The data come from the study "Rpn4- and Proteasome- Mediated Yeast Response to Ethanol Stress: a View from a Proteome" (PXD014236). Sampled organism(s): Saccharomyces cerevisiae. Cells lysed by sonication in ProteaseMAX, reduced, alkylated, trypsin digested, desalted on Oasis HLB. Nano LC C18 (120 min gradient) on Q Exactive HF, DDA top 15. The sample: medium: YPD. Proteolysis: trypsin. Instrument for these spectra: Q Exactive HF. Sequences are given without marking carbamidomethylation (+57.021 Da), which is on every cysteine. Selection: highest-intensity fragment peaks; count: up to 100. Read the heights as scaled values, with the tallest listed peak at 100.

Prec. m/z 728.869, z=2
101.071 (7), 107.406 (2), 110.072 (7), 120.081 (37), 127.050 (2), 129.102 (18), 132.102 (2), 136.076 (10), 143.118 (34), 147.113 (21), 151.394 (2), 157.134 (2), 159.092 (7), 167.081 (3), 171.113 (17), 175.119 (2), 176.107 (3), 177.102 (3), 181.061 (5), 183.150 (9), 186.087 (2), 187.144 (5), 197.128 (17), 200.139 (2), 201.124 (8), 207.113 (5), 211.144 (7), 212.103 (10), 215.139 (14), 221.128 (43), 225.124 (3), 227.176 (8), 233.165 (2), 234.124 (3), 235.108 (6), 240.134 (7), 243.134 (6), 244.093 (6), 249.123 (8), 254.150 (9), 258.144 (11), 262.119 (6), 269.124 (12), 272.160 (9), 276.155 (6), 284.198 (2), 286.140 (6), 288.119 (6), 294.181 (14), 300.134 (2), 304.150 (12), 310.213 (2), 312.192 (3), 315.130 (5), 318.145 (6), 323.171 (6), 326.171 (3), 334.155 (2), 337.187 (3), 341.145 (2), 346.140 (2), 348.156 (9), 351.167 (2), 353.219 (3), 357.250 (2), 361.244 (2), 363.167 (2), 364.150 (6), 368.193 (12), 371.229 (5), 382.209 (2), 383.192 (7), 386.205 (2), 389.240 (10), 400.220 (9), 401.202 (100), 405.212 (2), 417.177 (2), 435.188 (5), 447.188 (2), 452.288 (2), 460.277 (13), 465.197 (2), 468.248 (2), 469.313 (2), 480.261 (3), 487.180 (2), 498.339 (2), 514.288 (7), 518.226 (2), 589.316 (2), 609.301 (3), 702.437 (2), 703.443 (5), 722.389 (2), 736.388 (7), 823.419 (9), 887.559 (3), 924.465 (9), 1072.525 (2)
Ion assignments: 147.113: y1 | 276.155: y2 | 389.240: y3 | 460.277: y4 | 589.316: y5 | 736.388: y6 | 823.419: y7 | 924.465: y8 | 171.113: b2 | 272.160: b3 | 386.205: b4 | 129.102: y1-H2O | 258.144: y2-H2O | 371.229: y3-H2O | 254.150: b3-H2O | 368.193: b4-H2O | 143.118: a2 | 346.140: int(SFE-H2O) | 348.156: int(FEA) | 363.167: int(TNF) | 364.150: int(SFE) | 435.188: int(SFEA) | 465.197: int(TSFE) | 120.081: imm(F)
Interpretation: GLTNFTSFEALEK
Match probability: 99%
Other candidates: none
PTMs: none
Molecular formula: C66H101N15O22
Calculated mass: 1455.7246 Da
Share of listed intensity explained: 35%
Specificity: one end was not made by the enzyme